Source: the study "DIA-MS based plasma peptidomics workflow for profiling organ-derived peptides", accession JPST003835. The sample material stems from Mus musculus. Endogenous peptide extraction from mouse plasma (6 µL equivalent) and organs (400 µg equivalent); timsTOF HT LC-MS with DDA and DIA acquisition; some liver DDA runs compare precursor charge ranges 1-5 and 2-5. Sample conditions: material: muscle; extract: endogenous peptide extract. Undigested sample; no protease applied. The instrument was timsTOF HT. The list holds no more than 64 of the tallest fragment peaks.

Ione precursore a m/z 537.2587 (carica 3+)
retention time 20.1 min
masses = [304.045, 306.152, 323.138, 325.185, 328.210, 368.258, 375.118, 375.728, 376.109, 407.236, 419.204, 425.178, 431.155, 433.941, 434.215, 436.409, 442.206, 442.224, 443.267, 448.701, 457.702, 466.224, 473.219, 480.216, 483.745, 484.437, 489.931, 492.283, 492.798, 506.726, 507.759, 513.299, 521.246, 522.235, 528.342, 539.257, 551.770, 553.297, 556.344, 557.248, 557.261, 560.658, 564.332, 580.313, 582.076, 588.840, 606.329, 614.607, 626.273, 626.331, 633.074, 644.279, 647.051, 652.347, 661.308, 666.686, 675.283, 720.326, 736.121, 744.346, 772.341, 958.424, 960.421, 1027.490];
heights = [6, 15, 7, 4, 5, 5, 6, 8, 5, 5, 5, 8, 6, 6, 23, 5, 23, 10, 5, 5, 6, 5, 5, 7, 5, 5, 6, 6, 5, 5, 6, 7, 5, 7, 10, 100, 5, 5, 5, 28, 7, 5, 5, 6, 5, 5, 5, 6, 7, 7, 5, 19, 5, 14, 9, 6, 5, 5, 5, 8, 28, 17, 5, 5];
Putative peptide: GRPMDSQWIPHAQS
Match probability: 0.99
Modifications: none
Molecular formula: C69H104N22O21S
Calculated mass: 1608.7467 Da
Share of listed intensity explained: 52%
Bonds covered: 7 of 13
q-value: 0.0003
Source protein: Signal transducer and activator of transcription 5B (Stat5b, P42232)
Residues: 773-786
Protein's organism: Mus musculus
Order taken from the database: G1-M4, H11-S14
Ion assignments:
- y4, 442.206
- y5 +P, 539.257
- y6 +I, 652.347
- y8(2+) +QW, 483.745
- b4, 442.224
- b5 +D, 557.248
- b6 +S, 644.279
- b7 +Q, 772.341
- b8 +W, 958.424
- y4-NH3, 425.178
- y5-H2O, 521.246
- y5-NH3, 522.235
- b6-H2O, 626.273
- b13-NH3(2+), 744.346
- int PHAQ, 434.215